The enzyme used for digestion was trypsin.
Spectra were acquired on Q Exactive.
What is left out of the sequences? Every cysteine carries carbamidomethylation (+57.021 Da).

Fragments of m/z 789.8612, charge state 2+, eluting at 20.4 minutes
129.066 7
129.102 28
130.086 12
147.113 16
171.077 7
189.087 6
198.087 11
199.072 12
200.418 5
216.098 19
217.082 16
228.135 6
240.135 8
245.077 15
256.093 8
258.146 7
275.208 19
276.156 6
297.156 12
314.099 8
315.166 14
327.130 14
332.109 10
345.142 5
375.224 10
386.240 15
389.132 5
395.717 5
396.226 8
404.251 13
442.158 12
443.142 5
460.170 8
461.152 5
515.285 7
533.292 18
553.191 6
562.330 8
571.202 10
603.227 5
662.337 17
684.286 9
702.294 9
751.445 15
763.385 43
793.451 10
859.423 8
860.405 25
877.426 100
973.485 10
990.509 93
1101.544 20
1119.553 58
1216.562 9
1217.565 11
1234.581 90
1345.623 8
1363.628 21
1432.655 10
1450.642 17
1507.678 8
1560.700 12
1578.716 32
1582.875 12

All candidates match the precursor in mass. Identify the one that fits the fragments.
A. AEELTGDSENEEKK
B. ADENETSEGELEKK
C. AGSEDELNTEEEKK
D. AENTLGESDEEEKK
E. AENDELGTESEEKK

Select C (AGSEDELNTEEEKK).

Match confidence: very strong
Marked peaks: b2 = 129.066, y1-H2O = 129.102, y1-NH3 = 130.086, y1 = 147.113, internal-SE-CO = 189.087, b3-H2O = 198.087, internal-SE-H2O = 199.072, b3 = 216.098, internal-SE = 217.082, internal-LN = 228.135, internal-EK-H2O = 240.135, internal-ED = 245.077, internal-EK = 258.146, y2 = 275.208, internal-SED-H2O = 314.099, b4-H2O = 327.130, internal-SED = 332.109, b4 = 345.142, y3-H2O = 386.240, internal-GSED = 389.132, y3 = 404.251, b5-H2O = 442.158, b5 = 460.170, internal-SEDE = 461.152, y4-H2O = 515.285, y4 = 533.292, b6-H2O = 571.202, y5 = 662.337, b7-H2O = 684.286, b7 = 702.294, y6 = 763.385, y7-H2O = 859.423, y7-NH3 = 860.405, y7 = 877.426, y8-NH3 = 973.485, y8 = 990.509, y9-H2O = 1101.544, y9 = 1119.553, y10-H2O = 1216.562, y10-H2O isotope = 1217.565, y10 = 1234.581, y11-H2O = 1345.623, y11 = 1363.628, y12-H2O = 1432.655, y13 = 1507.678, prec = 1578.716